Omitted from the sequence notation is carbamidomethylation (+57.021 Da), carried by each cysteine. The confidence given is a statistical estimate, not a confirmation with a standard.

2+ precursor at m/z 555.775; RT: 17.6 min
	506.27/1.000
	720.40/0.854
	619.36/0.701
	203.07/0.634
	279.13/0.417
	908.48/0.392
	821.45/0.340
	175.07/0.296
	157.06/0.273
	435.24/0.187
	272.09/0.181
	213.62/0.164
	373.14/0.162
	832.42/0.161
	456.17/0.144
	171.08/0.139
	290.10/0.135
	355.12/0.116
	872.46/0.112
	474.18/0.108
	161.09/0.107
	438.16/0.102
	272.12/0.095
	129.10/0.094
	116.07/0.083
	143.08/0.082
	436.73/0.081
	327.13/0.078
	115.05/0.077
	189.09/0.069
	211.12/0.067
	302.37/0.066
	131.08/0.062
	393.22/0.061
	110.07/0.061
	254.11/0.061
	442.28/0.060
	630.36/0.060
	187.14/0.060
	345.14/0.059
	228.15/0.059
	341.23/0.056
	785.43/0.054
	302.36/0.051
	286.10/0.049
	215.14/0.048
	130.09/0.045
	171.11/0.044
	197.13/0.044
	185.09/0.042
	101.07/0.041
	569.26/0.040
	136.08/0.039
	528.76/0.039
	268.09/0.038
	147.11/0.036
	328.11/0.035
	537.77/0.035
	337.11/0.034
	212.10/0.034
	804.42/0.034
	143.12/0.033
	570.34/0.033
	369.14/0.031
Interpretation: SDSTTIARPY
Conf.: 99%
Mods: none | Chemical formula: C47H75N13O18 | Bonds covered: 7 of 9 | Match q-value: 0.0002 | Source protein: ATP synthase subunit delta (atpH, Q5ZR98) | Protein's organism: Legionella pneumophila | Termini: one end was not made by the enzyme | Order not fixed by the main ion series: S1-D2, P9-Y10
Peaks accounted for:
- 136.08: imm. Y
- 161.09: int. ST-28
- 171.08: int. ST-18
- 175.07: a2
- 187.14: int. TI-28
- 189.09: int. ST
- 197.13: int. TI-18
- 203.07: b2
- 215.14: int. TI
- 228.15: int. AR
- 272.09: b3-18
- 279.13: y2
- 290.10: b3
- 341.23: int. IAR
- 373.14: b4-18
- 435.24: y3
- 442.28: int. TIAR
- 474.18: b5-18
- 506.27: y4
- 619.36: y5
- 720.40: y6
- 804.42: y7-17
- 821.45: y7
- 832.42: b8
- 908.48: y8

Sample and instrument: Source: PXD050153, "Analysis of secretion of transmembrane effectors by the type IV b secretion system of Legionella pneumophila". Source organism: Legionella pneumophila. Proteins were cut into peptides with trypsin. The peptide ions were fragmented by HCD; the mass spectrometer was Q Exactive.